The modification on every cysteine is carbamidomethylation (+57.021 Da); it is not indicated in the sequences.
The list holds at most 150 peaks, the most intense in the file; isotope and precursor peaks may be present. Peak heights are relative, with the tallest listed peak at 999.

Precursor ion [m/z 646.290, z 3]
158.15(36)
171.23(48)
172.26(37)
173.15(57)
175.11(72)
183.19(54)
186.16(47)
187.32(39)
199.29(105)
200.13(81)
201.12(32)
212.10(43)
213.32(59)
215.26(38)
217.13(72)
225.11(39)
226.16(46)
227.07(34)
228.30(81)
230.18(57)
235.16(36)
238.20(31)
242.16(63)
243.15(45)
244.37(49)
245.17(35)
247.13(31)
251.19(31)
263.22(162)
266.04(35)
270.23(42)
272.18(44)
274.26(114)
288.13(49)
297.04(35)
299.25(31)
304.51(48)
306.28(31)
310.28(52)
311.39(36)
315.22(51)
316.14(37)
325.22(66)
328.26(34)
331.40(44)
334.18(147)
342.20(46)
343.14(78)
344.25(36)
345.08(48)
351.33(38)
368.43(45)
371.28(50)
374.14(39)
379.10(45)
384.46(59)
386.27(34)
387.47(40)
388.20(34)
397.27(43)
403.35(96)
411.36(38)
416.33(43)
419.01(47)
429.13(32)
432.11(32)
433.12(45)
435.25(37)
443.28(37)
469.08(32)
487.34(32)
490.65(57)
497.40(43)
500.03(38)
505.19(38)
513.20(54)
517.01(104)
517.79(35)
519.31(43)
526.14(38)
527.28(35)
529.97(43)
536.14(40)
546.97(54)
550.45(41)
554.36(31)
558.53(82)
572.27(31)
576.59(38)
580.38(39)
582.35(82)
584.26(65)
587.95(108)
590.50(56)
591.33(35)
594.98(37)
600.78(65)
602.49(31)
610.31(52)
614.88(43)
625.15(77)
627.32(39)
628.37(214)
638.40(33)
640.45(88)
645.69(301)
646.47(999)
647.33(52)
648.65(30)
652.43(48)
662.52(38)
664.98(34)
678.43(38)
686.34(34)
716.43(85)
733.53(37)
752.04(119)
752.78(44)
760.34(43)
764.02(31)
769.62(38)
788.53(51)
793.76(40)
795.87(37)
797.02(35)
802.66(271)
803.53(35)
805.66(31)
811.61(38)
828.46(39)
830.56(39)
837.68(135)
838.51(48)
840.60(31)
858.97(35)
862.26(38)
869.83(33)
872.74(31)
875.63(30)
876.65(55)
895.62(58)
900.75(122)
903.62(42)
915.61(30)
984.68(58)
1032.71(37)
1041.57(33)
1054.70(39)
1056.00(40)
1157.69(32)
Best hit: M[Oxidation]DATAQELEEERDEVR (confident)
Elemental formula: C76H125N23O34S | Monoisotopic mass: 1935.8480 Da | Share of listed intensity explained: 18% | Bonds covered: 10 of 15 | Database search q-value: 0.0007 | Protein: Malate dehydrogenase (mdh, Q9RXI8) | Position in protein: 309-324 | Precursor neutral mass: 1935.848 Da
What each peak is: 175.11 (y(1)), 235.16 (a(2)), 263.22 (b(2)), 274.26 (y(2)), 334.18 (b(3)), 403.35 (y(3)), 435.25 (b(4)), 587.95 (y(9)^2), 640.45 (prec-H2O^3), 652.43 (y(10)^2), 716.43 (y(11)^2), 752.04 (y(12)^2), 802.66 (y(13)^2), 837.68 (y(14)^2), 895.62 (y(15)^2)

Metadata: Protease used: trypsin. How were the ions fragmented? By HCD. Low-resolution MS/MS; allow 0.5 m/z on fragment masses.